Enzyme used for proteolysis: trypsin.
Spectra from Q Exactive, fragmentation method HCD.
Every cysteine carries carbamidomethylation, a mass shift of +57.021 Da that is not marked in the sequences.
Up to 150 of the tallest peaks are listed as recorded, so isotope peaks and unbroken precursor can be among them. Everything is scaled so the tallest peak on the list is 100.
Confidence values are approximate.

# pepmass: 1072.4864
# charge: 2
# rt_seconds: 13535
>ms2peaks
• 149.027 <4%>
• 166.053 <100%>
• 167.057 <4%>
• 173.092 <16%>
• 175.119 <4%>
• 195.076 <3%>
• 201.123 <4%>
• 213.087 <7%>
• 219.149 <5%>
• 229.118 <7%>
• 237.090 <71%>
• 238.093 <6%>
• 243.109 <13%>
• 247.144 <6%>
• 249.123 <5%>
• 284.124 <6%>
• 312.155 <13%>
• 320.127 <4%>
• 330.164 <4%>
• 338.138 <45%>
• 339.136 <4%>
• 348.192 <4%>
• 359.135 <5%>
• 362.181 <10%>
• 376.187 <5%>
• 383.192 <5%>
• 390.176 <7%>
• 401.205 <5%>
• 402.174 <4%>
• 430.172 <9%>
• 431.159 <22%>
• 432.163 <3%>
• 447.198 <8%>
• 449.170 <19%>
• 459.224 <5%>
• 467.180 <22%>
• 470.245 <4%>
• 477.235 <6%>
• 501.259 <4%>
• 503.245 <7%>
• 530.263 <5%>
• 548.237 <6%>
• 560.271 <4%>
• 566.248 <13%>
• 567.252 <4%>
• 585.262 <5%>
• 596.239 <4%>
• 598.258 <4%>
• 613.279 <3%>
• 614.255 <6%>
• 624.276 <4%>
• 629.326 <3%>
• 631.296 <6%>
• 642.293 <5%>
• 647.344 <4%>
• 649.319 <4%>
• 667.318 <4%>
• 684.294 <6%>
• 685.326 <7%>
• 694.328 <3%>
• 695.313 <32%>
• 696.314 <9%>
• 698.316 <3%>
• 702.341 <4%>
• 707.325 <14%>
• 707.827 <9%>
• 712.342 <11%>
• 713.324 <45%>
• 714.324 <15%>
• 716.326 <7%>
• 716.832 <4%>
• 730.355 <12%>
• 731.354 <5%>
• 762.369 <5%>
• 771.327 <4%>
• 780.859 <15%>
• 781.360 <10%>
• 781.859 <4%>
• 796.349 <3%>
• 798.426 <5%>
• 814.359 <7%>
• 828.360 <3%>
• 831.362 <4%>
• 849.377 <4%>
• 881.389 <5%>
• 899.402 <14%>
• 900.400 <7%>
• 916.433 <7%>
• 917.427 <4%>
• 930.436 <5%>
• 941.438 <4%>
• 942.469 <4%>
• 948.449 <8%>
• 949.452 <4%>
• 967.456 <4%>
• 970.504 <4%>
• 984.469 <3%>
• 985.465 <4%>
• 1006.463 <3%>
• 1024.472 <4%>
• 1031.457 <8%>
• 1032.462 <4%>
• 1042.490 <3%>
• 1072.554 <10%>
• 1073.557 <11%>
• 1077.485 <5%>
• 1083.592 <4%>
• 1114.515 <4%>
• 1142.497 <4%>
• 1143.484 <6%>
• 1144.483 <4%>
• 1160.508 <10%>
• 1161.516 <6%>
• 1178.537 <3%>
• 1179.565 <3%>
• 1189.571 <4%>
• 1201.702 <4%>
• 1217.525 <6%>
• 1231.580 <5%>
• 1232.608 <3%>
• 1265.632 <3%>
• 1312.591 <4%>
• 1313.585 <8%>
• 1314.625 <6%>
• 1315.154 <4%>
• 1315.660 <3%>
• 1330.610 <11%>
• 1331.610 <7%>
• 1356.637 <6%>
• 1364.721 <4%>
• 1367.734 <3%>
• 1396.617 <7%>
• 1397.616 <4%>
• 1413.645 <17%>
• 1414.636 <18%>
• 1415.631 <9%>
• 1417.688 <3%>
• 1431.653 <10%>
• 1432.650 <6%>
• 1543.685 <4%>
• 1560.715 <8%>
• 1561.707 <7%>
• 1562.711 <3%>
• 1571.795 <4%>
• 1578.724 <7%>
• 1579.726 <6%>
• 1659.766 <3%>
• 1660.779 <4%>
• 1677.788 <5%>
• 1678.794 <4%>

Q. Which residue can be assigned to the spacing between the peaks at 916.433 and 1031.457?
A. The residue mass of aspartate (D) is 115.027, which matches the gap of 115.024.

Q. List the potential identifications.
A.
#1 AGNFGPSVWDEGLTFVETAM[Oxidation] (0.99)

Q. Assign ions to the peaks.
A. 166.053 -> y1, 167.057 -> y1+i, 173.092 -> y2-CH4SO, 201.123 -> int VE-CO, 219.149 -> int FV-CO, 229.118 -> int VE, 237.090 -> y2, 238.093 -> y2+i, 243.109 -> b3, 247.144 -> int FV, 249.123 -> int TF, 312.155 -> int VET-H2O, 320.127 -> y3-H2O, 330.164 -> int VET, 338.138 -> y3, 348.192 -> int TFV, 362.181 -> a4, 376.187 -> int FVE, 390.176 -> b4, 401.205 -> int EGLT, 430.172 -> b5-NH3, 431.159 -> int WDE, 432.163 -> int WDE+i, 447.198 -> b5, 449.170 -> y4-H2O, 467.180 -> y4, 477.235 -> int TFVE, 548.237 -> y5-H2O, 566.248 -> y5, 567.252 -> y5+i, 613.279 -> b7-H2O, 614.255 -> b7-NH3, 649.319 -> y6-CH4SO, 695.313 -> y6-H2O, 696.314 -> y6-H2O+i, 712.342 -> b8-H2O, 713.324 -> y6, 714.324 -> y6+i, 730.355 -> b8, 731.354 -> b8+i, 796.349 -> y7-H2O, 814.359 -> y7, 899.402 -> b9-NH3, 900.400 -> b9-NH3+i, 916.433 -> b9, 984.469 -> y9, 1031.457 -> b10, 1032.462 -> b10+i, 1142.497 -> b11-H2O, 1143.484 -> b11-NH3, 1144.483 -> b11-NH3+i, 1160.508 -> b11, 1161.516 -> b11+i, 1217.525 -> b12, 1312.591 -> b13-H2O, 1313.585 -> b13-NH3, 1330.610 -> b13, 1331.610 -> b13+i, 1396.617 -> y12-H2O, 1397.616 -> y12-H2O+i, 1413.645 -> b14-H2O, 1414.636 -> y12, 1415.631 -> y12+i, 1431.653 -> b14, 1432.650 -> b14+i, 1560.715 -> b15-H2O, 1561.707 -> b15-H2O+i, 1562.711 -> b15-H2O+2i, 1578.724 -> b15, 1579.726 -> b15+i, 1659.766 -> b16-H2O, 1660.779 -> b16-NH3, 1677.788 -> b16, 1678.794 -> b16+i

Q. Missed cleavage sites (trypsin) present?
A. No missed cleavages.

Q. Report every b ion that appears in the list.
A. b3, b4, b5, b8, b9, b10, b11, b12, b13, b14, b15 and b16.